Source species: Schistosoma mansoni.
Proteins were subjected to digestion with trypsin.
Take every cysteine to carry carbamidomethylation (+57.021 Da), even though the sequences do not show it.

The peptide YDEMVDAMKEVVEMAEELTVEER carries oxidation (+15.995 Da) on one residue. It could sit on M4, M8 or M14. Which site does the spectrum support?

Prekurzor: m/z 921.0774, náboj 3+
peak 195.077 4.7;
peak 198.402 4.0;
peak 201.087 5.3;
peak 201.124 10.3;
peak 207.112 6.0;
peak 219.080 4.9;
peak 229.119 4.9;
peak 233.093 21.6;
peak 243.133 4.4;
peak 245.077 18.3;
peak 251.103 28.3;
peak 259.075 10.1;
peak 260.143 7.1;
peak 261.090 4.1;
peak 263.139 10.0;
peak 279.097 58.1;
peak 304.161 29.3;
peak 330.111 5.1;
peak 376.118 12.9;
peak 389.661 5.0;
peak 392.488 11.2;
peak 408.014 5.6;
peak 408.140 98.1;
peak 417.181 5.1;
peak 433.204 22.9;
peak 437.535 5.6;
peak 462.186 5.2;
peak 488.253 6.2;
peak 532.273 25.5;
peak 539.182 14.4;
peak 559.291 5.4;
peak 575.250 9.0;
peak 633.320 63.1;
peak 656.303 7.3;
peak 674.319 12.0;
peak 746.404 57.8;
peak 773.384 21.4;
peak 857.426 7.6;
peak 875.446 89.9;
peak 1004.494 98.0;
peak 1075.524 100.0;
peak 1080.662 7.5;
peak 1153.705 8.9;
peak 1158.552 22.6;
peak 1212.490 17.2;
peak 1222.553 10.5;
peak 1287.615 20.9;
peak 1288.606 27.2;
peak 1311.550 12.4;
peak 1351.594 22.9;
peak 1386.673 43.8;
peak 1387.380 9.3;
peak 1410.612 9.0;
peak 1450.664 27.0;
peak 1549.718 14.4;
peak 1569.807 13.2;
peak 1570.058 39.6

The assignment to M14 agrees with b(10) at 1212.490, y(11) at 1351.594 and y(12) at 1450.664, while the assignment to M8 does not. What is seen for b(10) at 1212.490, y(11) at 1351.594 and y(12) at 1450.664 fits M14 and does not fit M4. M14 bears the modification, and the peptide is YDEMVDAMKEVVEM[Oxidation]AEELTVEER.

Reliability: 99%
Matched peaks:
y(2)	304.161
y(3)	433.204
y(4)	532.273
y(5)	633.320
y(6)	746.404
y(7)	875.446
y(8)	1004.494
y(9)	1075.524
y(10)	1222.553
y(11)	1351.594
y(12)	1450.664
b(2)	279.097
b(3)	408.140
b(4)	539.182
b(10)	1212.490
b(11)	1311.550
b(12)	1410.612
y(7)-18	857.426
y(12)-64	1386.673
b(2)-18	261.090
a(2)	251.103
internal AE	201.087
internal TV	201.124
internal M[Oxidation]A	219.080
internal EV	229.119
internal EL	243.133
internal DE	245.077
internal MK	260.143
internal DEM	376.118
internal MVDA	417.181
internal MKEV	488.253